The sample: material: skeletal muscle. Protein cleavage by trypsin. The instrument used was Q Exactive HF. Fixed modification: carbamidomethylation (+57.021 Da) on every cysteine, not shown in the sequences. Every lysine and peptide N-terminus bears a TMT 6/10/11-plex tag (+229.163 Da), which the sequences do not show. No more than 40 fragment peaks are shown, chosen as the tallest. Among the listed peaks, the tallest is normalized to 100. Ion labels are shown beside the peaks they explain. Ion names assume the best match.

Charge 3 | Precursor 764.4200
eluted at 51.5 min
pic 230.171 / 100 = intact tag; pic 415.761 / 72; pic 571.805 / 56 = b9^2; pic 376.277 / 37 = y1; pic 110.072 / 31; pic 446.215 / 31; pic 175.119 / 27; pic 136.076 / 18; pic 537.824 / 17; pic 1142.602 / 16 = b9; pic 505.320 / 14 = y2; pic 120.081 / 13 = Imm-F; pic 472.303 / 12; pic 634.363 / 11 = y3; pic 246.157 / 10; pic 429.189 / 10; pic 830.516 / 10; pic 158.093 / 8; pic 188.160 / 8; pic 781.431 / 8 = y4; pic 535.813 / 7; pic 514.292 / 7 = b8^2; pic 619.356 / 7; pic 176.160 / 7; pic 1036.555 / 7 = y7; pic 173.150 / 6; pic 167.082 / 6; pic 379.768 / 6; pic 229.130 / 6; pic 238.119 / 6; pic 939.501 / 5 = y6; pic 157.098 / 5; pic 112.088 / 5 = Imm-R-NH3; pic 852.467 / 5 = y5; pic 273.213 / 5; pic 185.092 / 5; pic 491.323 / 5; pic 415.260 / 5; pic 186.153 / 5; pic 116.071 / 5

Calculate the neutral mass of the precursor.
First m/z − 1.00728, then × 3: 2290.238 Da.

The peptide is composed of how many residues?
It contains 17 residues.

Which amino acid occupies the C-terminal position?
K (lysine).

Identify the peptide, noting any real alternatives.
SRGPATVEDLPSAFEEK, probability 99%

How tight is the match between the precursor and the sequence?
By calculation the m/z is 764.4143, which means an error of +7.5 ppm.

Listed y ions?
y1, y2, y3, y4, y5, y6 and y7.

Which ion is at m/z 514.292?
m/z 514.292 = b8^2; the first 8 residues (SRGPATVE), charge 2+.

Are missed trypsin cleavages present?
1 found, after R2.